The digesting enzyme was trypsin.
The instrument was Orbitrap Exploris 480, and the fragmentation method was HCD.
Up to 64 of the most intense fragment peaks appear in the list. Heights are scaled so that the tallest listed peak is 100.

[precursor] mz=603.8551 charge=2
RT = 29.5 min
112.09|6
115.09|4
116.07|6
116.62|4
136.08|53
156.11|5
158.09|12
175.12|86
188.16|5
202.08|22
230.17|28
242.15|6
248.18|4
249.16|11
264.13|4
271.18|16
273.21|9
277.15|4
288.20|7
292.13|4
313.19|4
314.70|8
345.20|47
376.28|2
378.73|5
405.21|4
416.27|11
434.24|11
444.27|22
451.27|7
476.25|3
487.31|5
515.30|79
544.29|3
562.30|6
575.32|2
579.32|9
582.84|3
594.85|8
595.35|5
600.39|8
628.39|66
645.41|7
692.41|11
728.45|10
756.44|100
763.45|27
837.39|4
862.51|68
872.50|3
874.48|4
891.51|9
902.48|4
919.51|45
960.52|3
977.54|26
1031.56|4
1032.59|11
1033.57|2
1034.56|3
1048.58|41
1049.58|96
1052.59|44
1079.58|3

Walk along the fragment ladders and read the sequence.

The precursor is at m/z 603.8551, its charge is 2+, and its neutral mass is 1205.696 Da.

y series, read from the C-terminus, beginning at water plus a proton (19.018):
y1 175.12: +156.10 = R
y2 288.20: +113.08 = L/I
y3 451.27: +163.07 = Y
y4 579.32: +128.05 = Q
y5 692.41: +113.09 = L/I
y6 763.45: +71.04 = A
y7 862.51: +99.06 = V
MH+ - last y ion: 344.19 = D with the terminal +229.16

b ions, from the N-terminus, starting at a proton (1.007):
b1 345.20: +344.19 = D with the terminal +229.16
b2 444.27: +99.07 = V
b3 515.30: +71.03 = A
b4 628.39: +113.09 = L/I
b5 756.44: +128.05 = Q
b6 919.51: +163.07 = Y
b7 1032.59: +113.08 = L/I
Gap between the last b ion and the whole peptide (MH+, less water): 156.10 = R

It matches (+229.16)-DVAIQYIR, which is 1205.697 Da by calculation. The mass differences alone cannot distinguish L from I.

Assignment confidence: high
Fragment ions: imm. R-NH3 (112.09) | imm. Y (136.08) | y1-NH3 (158.09) | y1 (175.12) | whole tag (230.17) | internal IQ (242.15) | internal YI-CO (249.16) | internal QY-CO (264.13) | y2-NH3 (271.18) | internal YI (277.15) | y2 (288.20) | internal QY (292.13) | internal AIQ (313.19) | b1 (345.20) | internal IQY (405.21) | a2 (416.27) | y3-NH3 (434.24) | b2 (444.27) | y3 (451.27) | internal AIQY (476.25) | a3 (487.31) | b3 (515.30) | y4-NH3 (562.30) | y4 (579.32) | precursor-H2O++ (594.85) | precursor-NH3++ (595.35) | a4 (600.39) | b4 (628.39) | y5 (692.41) | a5 (728.45) | b5 (756.44) | y6 (763.45) | y7 (862.51) | a6 (891.51) | b6-NH3 (902.48) | b6 (919.51) | b7 (1032.59)